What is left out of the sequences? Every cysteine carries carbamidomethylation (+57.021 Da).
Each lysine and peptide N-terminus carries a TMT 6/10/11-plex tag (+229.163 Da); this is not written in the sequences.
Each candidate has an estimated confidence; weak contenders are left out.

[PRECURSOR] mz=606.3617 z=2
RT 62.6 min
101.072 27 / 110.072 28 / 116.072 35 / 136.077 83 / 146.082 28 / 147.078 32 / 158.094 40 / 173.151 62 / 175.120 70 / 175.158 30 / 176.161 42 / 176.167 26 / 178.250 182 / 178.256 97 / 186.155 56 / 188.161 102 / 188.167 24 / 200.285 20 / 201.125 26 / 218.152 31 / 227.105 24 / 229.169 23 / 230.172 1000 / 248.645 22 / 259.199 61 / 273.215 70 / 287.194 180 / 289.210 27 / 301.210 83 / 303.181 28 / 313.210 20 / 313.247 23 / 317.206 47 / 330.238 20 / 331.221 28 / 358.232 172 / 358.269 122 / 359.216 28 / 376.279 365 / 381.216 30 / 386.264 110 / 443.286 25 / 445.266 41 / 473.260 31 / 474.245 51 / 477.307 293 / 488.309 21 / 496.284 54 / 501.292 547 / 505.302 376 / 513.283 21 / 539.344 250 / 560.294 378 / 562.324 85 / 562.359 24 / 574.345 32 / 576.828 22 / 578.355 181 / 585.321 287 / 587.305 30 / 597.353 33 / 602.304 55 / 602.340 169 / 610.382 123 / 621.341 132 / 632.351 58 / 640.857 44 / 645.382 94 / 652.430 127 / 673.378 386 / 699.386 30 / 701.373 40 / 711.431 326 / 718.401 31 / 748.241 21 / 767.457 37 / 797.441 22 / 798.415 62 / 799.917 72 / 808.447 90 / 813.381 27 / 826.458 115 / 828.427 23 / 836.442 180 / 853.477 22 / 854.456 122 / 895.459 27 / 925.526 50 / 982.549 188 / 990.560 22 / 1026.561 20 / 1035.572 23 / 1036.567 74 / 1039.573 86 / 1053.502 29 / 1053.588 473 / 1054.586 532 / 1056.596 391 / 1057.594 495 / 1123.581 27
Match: GVDTAYK
ID confidence: secure
Alternatives: -
Mods: only the fixed ones | Theoretical neutral mass: 1210.6963 Da | Matched intensity: 39% | Cleavages seen: 6 of 6 | Source protein: Dak phosphatase (Dhaf_3837, B8FS65) | Precursor neutral mass: 1210.709 Da | Peptide ends: one end was not made by the enzyme
Marked peaks: 376.279 is y1+ | 539.344 is y2+ | 610.382 is y3+ | 711.431 is y4+ | 826.458 is y5+ | 925.526 is y6+ | 287.194 is b1+ | 386.264 is b2+ | 501.292 is b3+ | 602.340 is b4+ | 673.378 is b5+ | 836.442 is b6+ | 808.447 is y5-H2O+ | 259.199 is a1+ | 358.269 is a2+ | 574.345 is a4+ | 645.382 is a5+ | 597.353 is prec-H2O++ | 136.077 is imm(Y) | 230.172 is tag ion

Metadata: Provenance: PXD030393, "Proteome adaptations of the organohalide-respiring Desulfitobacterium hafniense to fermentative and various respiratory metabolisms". Derived from Desulfitobacterium hafniense DCB-2. Recorded for this sample: strain: DCB-2; material: cells; extract: OFF-Gel peptide fraction; fraction: 06. Digestion of the proteins employed trypsin. Mass spectrometer: Orbitrap Fusion Lumos. Fragmentation method: HCD.